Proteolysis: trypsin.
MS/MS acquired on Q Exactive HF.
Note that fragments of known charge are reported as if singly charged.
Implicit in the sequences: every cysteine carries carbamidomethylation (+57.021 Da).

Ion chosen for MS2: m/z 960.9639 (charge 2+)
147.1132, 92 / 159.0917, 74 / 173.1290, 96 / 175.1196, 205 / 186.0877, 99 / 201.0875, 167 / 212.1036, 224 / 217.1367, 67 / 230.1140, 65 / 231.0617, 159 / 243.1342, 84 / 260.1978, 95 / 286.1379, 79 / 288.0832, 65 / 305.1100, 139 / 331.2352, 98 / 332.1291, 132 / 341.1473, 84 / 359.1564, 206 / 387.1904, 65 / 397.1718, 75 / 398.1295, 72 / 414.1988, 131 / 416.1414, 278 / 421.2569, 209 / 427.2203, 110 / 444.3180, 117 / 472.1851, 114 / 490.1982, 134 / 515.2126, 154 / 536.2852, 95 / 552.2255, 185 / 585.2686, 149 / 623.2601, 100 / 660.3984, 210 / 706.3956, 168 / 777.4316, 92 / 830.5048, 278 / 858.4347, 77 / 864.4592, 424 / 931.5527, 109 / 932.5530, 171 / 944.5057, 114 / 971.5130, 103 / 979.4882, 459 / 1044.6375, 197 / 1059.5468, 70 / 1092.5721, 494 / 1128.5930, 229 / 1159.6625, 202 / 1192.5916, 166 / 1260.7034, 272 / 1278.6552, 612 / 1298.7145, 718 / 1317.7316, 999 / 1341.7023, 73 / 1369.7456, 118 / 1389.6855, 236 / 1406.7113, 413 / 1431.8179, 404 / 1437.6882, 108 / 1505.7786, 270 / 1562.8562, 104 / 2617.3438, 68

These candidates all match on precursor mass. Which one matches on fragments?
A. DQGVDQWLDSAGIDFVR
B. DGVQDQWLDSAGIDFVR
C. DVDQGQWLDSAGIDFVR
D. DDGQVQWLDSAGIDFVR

Candidate D. b and y ions with a match: 11 for A, 11 for B, 11 for C and 15 for D.

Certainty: very likely, 90%
Annotated peaks: 1278.6552 y11, 1092.5721 y10, 979.4882 y9, 864.4592 y8, 1406.7113 y12, 416.1414 b4, 1505.7786 y13, 1389.6855 y12-NH3, 421.2569 y3, 175.1196 y1, 706.3956 y6, 231.0617 b2, 515.2126 b5, 536.2852 y4, 777.4316 y7, 159.0917 W immonium, 398.1295 b4-H2O, 288.0832 b3, 387.1904 int. LDSA